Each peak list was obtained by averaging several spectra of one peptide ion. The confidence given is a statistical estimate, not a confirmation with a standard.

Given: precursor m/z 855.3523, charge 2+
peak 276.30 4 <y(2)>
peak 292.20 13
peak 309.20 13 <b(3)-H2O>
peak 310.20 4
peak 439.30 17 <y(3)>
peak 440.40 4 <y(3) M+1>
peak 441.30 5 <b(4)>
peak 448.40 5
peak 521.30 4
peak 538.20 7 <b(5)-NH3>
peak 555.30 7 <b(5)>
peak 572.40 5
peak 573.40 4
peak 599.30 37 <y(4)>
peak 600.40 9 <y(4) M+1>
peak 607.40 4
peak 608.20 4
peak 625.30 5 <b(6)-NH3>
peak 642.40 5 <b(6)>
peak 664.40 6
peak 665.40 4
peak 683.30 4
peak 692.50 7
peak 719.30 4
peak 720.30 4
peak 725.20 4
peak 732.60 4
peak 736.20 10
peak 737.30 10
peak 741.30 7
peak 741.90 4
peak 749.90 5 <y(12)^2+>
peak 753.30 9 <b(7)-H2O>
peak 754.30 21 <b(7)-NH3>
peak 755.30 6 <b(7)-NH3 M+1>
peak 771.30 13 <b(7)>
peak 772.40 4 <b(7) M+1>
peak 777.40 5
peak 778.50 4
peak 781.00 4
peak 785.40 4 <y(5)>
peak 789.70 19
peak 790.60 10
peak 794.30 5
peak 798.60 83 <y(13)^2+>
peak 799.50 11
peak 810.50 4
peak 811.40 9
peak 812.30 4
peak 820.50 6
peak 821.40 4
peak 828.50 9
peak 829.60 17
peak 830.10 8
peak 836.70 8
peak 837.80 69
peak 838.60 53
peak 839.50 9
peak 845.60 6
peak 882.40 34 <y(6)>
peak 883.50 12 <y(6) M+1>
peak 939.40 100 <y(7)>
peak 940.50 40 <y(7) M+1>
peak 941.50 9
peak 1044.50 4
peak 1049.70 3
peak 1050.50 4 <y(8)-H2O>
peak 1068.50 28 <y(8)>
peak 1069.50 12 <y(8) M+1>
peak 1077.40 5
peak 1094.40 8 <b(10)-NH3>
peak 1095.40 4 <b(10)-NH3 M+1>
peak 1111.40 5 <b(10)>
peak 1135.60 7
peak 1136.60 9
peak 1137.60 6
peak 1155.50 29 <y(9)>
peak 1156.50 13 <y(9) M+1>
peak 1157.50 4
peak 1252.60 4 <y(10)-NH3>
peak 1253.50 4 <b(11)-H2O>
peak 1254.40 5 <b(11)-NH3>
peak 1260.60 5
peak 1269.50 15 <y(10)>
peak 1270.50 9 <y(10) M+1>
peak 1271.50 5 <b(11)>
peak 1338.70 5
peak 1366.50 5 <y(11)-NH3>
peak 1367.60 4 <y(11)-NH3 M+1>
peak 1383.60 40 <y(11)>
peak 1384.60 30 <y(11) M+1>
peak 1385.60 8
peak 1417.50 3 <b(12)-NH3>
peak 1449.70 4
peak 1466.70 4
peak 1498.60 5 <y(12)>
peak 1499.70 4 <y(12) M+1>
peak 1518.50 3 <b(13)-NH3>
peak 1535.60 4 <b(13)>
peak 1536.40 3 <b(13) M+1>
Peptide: NPDNNSEGPWC[+57.0215]YTR (confident, 99%)
Modified residues: carbamidomethylation on C11; Explained intensity: 61%; Cleavages seen: 13 of 13

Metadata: The sample is from Gallus gallus. Fragmentation technique: CID. Low-resolution MS/MS; allow 0.5 m/z on fragment masses.